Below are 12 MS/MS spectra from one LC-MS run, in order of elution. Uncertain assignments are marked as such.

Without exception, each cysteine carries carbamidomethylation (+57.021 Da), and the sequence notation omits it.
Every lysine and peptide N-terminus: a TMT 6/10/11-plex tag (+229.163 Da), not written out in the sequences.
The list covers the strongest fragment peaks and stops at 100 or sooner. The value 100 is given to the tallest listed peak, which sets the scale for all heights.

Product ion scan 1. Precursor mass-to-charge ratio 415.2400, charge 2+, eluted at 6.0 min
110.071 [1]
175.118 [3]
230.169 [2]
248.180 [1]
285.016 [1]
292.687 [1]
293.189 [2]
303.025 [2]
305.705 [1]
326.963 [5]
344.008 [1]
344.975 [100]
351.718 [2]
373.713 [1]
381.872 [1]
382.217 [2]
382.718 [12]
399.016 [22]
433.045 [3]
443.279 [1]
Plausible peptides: unknown
Observed mass: 828.465 Da

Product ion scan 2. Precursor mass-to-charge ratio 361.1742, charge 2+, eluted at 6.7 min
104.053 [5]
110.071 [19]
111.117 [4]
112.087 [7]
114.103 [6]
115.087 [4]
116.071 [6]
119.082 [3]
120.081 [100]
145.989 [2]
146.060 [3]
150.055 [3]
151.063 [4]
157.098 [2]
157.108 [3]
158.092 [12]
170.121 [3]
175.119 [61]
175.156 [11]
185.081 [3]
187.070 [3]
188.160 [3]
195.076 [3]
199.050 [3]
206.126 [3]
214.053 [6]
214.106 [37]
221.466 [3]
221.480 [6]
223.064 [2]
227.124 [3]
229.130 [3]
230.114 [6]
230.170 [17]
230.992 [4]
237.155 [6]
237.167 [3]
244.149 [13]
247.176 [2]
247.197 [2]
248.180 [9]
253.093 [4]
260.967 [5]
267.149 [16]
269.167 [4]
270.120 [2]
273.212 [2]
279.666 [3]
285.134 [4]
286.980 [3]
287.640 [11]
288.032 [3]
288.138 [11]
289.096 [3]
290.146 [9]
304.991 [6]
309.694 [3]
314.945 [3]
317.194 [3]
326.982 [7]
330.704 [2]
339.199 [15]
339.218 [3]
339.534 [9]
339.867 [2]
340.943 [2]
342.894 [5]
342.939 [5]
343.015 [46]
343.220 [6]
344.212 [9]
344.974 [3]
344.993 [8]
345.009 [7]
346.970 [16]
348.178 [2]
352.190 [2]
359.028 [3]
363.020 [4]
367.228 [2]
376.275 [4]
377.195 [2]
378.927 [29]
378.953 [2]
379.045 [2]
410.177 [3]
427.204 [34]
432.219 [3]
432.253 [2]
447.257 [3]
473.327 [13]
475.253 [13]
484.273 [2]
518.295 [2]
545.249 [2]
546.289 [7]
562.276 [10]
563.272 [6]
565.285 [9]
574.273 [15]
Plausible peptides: no confident match
Observed mass: 720.334 Da

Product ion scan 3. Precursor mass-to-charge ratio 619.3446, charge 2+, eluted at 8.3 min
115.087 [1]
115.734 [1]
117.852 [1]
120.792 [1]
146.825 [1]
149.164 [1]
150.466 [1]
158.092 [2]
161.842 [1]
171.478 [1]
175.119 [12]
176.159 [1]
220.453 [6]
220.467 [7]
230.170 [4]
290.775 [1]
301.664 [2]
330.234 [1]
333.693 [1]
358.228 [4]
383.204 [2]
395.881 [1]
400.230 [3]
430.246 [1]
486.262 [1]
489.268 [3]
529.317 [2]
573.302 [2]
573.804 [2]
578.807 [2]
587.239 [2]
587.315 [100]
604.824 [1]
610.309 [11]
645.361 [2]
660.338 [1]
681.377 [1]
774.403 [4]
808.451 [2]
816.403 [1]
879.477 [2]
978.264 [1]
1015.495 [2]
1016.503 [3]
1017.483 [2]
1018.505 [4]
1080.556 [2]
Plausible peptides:
- EAVHAAAPSR [weak, 55%]
Observed mass: 1236.675 Da
Peak assignments:
158.092 y1-NH3
175.119 y1
230.170 intact tag
430.246 b2
529.317 b3
808.451 b6
879.477 b7

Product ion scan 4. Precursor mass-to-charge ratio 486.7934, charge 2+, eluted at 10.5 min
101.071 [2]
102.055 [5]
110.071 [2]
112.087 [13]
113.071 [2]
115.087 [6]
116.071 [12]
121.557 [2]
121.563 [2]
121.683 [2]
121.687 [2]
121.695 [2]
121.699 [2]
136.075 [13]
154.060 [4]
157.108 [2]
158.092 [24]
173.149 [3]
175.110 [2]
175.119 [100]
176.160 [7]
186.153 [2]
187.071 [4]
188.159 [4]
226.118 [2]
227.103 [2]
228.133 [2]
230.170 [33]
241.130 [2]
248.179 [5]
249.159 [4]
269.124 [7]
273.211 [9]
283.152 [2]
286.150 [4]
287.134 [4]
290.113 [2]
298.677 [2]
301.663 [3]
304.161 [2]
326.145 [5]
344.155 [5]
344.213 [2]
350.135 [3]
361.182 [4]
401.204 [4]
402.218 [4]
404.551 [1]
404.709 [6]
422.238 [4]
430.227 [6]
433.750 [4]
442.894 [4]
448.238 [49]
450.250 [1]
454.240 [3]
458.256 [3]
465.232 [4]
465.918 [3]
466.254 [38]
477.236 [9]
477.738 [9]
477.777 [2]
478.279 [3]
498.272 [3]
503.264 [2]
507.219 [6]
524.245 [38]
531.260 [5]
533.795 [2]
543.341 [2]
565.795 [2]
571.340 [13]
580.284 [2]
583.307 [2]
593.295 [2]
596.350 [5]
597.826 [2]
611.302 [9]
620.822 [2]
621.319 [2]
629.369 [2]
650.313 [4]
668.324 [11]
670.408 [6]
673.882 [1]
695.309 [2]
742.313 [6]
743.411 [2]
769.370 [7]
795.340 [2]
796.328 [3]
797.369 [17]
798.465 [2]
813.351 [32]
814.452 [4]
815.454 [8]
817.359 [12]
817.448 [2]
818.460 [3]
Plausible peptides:
- NGGIVQR [weak, 40%]
Observed mass: 971.572 Da
Peak assignments:
101.071 imm Q
112.087 imm R-NH3
157.108 y1-H2O
158.092 y1-NH3
175.119 y1
228.133 internal GGI
230.170 intact tag
286.150 y2-NH3
344.213 b1
458.256 b3
478.279 precursor-NH3^2
543.341 a4
571.340 b4
629.369 y6
670.408 b5
798.465 b6

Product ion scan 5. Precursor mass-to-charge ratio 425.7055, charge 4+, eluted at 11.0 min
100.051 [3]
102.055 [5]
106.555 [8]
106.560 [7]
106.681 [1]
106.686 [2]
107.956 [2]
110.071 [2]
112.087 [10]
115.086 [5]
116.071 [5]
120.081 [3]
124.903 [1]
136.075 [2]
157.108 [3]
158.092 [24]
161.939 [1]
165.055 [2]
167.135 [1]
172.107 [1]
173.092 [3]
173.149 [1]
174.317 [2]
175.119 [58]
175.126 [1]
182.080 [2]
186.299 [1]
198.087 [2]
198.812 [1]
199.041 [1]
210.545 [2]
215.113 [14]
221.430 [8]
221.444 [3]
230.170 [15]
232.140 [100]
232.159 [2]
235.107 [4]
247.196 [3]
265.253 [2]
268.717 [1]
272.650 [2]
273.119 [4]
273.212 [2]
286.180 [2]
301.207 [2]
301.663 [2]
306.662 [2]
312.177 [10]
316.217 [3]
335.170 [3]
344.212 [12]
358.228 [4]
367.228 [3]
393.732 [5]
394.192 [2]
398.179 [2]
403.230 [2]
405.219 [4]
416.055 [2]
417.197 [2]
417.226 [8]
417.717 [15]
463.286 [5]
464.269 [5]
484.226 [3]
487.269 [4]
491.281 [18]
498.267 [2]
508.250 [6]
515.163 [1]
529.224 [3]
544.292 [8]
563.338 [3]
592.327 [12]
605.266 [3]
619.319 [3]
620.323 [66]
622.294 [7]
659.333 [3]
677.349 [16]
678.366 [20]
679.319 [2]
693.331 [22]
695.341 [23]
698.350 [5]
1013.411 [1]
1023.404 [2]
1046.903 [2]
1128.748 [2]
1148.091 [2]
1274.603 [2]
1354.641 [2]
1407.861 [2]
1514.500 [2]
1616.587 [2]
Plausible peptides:
- QEGVDFSSHGDHR [strong, 85%]
PTMs: only the fixed ones
Error: +0.9 ppm
Share of listed intensity explained: 23%
Taxon: Oceanidesulfovibrio marinus
Observed mass: 1698.793 Da
Peak assignments:
102.055 imm E
110.071 imm H
112.087 imm R-NH3
120.081 imm F
157.108 y1-H2O
158.092 y1-NH3
175.119 y1
230.170 intact tag
312.177 y2
358.228 b1
398.179 y7^2
484.226 y4
487.269 b2
529.224 y9^2
544.292 b3

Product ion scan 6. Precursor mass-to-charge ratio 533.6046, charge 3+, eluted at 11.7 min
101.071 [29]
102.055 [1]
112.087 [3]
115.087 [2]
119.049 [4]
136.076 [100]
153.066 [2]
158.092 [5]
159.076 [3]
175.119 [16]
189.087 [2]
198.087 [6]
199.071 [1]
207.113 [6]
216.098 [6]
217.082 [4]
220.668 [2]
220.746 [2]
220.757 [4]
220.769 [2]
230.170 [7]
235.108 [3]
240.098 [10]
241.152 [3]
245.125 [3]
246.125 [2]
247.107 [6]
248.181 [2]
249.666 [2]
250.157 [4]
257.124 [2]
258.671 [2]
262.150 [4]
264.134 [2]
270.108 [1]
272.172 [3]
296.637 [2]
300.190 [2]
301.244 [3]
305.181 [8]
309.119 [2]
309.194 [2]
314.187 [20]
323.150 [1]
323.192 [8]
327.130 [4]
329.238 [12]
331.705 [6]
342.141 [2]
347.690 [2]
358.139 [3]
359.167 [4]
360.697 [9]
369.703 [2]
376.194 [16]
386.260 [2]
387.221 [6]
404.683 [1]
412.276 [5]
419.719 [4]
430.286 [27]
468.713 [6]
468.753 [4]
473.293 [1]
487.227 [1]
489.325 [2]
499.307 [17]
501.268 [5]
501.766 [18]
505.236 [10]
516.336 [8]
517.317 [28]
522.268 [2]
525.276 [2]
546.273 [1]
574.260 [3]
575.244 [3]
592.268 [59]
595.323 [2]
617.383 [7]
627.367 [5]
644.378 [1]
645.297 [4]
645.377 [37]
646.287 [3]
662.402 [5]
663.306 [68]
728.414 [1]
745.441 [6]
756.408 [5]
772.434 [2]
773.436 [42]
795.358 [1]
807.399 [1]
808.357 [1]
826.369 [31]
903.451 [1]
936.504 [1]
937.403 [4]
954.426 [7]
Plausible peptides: not identified
Observed mass: 1597.792 Da

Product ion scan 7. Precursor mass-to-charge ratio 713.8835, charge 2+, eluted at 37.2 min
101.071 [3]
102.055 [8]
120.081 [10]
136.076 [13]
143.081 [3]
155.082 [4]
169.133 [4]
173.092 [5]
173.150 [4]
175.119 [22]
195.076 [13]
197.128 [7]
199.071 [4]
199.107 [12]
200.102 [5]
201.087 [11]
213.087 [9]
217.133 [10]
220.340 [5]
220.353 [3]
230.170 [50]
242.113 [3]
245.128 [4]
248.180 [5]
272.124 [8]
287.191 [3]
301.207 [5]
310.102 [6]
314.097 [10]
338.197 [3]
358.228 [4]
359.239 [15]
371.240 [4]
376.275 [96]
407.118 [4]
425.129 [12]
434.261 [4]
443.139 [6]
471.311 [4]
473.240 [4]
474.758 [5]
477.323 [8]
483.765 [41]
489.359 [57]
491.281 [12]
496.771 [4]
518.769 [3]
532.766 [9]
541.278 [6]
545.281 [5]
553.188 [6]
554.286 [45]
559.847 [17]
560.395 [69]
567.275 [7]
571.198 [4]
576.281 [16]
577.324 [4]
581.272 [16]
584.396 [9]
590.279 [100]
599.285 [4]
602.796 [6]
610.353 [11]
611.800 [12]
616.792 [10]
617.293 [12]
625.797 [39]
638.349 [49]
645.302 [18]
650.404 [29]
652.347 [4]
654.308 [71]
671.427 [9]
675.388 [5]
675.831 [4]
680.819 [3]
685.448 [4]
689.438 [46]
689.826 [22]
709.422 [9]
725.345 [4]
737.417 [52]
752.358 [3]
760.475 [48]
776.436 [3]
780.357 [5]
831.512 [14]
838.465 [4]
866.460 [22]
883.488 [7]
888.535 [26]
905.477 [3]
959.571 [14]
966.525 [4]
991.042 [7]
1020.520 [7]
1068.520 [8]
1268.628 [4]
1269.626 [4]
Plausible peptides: no confident match
Observed mass: 1425.752 Da

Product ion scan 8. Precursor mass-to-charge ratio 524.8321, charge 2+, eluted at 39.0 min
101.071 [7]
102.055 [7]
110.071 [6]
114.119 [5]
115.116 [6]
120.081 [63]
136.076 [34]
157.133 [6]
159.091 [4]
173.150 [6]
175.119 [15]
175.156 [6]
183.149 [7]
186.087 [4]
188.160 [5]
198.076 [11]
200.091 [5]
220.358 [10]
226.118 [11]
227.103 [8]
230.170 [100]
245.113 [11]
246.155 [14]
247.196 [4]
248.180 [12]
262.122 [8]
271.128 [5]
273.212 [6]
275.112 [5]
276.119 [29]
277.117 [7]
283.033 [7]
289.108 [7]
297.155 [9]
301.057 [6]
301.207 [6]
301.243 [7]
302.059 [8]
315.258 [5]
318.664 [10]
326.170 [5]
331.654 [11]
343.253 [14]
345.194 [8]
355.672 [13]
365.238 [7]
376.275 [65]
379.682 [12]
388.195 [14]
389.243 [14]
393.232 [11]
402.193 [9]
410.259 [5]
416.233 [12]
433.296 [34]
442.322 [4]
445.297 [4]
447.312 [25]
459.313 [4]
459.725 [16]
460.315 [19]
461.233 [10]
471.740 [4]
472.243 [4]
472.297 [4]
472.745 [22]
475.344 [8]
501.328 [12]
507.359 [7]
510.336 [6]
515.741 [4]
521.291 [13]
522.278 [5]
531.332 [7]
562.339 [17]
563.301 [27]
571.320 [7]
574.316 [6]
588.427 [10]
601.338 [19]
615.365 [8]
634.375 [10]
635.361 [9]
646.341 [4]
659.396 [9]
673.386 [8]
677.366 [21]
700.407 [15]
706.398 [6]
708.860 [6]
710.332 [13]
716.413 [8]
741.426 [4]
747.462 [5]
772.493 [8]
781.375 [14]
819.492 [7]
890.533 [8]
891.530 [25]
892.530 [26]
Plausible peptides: none found
Observed mass: 1047.650 Da

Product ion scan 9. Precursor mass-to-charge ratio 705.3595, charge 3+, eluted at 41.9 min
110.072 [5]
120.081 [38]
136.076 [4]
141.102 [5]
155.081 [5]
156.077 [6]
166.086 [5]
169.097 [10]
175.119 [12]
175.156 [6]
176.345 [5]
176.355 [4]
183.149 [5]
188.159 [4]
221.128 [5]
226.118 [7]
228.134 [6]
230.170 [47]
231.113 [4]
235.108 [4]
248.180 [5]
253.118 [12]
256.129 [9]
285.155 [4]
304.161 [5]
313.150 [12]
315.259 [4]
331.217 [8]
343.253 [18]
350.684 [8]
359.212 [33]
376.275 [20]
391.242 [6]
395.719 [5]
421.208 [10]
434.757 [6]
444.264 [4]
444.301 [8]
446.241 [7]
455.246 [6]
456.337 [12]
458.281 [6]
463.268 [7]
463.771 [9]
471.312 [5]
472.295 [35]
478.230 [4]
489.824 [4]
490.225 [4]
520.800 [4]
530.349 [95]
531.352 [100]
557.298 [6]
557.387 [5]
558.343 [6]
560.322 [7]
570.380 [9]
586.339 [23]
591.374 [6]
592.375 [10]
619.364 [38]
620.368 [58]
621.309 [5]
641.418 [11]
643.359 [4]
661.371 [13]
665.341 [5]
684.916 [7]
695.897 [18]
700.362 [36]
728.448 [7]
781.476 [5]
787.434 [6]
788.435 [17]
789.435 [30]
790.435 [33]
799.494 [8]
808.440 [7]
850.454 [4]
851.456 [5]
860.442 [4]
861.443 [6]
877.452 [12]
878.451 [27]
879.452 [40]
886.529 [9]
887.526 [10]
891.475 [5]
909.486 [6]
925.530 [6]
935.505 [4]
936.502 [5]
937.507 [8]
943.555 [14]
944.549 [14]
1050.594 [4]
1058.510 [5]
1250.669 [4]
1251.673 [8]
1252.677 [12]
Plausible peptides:
- TTGATFTFDGSVPIGEER [very strong, 98%]
PTMs: only the fixed ones
Error: +1.7 ppm
Share of listed intensity explained: 19%
Observed mass: 2113.057 Da
Peak assignments:
120.081 imm F
175.119 y1
230.170 intact tag
304.161 y2
331.217 b1
350.684 y6^2
490.225 y4
560.322 b4
643.359 b5-H2O
661.371 b5
700.362 y6
790.435 b6-H2O
808.440 b6
891.475 b7-H2O
909.486 b7
1058.510 y10

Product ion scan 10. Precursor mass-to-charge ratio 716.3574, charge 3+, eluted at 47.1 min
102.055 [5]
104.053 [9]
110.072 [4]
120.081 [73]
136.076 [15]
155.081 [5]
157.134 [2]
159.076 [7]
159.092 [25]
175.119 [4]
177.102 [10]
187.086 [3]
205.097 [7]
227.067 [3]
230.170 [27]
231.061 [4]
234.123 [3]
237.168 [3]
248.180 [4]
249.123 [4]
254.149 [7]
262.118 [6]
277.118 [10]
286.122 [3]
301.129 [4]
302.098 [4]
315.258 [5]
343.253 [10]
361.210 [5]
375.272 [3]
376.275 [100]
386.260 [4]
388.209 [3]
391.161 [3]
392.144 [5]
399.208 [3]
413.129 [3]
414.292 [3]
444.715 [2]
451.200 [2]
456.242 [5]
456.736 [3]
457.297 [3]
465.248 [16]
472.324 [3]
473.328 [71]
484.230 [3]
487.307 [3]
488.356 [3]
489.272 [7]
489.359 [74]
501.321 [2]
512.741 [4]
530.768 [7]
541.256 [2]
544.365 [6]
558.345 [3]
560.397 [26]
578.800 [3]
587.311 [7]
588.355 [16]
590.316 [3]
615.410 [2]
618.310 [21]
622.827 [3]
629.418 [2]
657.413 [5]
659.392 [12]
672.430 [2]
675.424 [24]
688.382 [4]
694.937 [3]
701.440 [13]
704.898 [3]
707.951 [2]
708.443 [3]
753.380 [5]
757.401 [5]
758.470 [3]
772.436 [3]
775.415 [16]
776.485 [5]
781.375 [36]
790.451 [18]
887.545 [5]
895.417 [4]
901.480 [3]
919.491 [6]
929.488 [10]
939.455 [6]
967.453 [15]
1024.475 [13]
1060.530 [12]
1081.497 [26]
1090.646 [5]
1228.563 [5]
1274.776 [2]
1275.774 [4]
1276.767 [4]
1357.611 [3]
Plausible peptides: unknown
Observed mass: 2146.050 Da

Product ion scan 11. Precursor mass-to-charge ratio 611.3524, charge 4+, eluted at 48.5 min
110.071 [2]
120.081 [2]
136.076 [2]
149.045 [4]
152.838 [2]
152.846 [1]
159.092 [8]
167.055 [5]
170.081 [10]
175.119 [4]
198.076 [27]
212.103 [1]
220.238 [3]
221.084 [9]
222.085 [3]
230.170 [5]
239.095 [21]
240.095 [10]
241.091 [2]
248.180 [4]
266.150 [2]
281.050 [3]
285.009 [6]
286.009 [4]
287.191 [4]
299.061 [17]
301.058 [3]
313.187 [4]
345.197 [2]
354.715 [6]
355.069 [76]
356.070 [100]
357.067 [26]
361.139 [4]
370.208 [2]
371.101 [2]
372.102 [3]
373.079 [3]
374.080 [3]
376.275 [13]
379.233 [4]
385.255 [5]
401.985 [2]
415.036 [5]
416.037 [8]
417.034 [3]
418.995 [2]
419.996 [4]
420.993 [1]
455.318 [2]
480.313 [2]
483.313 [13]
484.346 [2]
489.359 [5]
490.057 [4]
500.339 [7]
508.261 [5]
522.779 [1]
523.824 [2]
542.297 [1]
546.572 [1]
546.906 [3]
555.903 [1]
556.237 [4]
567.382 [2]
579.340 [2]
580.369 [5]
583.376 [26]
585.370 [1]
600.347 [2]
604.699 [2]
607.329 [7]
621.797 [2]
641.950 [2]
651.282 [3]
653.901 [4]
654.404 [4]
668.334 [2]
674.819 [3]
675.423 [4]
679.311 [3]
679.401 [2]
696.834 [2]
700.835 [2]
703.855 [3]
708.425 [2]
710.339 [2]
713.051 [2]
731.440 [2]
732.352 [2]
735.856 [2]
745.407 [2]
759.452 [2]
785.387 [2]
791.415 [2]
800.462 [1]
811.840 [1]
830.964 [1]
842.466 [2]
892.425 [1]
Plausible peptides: none found
Observed mass: 2441.380 Da

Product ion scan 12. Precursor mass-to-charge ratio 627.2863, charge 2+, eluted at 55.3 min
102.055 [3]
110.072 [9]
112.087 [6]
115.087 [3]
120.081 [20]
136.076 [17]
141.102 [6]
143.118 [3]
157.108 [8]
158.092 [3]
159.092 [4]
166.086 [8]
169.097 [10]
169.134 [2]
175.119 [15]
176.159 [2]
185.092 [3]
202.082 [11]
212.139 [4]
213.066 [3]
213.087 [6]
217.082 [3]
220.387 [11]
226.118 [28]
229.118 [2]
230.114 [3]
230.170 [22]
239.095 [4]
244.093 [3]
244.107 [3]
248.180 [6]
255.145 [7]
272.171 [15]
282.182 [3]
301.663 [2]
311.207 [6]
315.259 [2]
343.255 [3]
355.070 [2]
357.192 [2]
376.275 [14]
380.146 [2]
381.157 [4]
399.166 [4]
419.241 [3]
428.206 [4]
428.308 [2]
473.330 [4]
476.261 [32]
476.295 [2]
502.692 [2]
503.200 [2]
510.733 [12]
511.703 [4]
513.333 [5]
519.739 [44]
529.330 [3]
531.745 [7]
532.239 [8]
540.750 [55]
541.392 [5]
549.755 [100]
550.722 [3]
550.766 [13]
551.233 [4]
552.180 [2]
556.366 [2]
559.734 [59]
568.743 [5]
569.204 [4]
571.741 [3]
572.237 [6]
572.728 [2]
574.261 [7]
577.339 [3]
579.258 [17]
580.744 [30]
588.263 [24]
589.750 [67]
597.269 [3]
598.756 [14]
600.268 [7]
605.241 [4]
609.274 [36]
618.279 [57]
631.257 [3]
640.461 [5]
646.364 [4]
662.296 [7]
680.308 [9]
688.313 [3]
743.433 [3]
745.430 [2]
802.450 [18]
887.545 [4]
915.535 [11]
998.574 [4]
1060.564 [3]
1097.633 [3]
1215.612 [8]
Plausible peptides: none found
Observed mass: 1252.558 Da

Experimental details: Sample from Oceanidesulfovibrio marinus. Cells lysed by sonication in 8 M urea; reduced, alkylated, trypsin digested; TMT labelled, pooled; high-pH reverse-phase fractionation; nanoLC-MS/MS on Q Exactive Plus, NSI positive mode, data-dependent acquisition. Recorded for this sample: run type: fraction series; strain: CS1; material: cells. The protein sample was treated with trypsin for digestion. The spectra come from Q Exactive Plus, and fragmentation was by HCD.